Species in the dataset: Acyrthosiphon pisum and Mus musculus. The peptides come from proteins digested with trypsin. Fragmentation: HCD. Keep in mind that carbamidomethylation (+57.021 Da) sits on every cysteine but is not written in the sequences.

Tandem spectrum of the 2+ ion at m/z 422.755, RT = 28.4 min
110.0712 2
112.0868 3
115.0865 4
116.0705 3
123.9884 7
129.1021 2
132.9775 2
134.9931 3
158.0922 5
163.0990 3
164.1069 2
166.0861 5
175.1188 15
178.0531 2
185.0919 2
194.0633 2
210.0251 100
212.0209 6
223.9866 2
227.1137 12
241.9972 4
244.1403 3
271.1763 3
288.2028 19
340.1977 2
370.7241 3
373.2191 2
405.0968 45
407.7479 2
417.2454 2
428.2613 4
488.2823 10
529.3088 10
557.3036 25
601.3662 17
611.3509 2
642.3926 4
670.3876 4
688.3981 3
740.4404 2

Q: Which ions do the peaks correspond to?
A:
| m/z | ion |
|---|---|
| 112.0868 | Imm-R-NH3 |
| 158.0922 | y1-NH3 |
| 175.1188 | y1 |
| 227.1137 | b2-NH3 |
| 244.1403 | b2 |
| 271.1763 | y2-NH3 |
| 288.2028 | y2 |
| 340.1977 | b3-NH3 |
| 370.7241 | y6-NH3²⁺ |
| 417.2454 | y3 |
| 428.2613 | b4 |
| 488.2823 | y4 |
| 529.3088 | a5 |
| 557.3036 | b5 |
| 601.3662 | y5 |
| 642.3926 | a6 |
| 670.3876 | b6 |
| 740.4404 | y6-NH3 |

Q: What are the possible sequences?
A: SRLAELR (fairly confident)

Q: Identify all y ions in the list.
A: y1, y2, y3, y4 and y5.

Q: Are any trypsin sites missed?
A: No cut occurred after R2, so the count is 1.

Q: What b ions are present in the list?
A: b2, b4, b5 and b6.

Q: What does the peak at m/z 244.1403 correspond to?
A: The peak at m/z 244.1403 is b2: the first 2 residues (SR), charge 1+.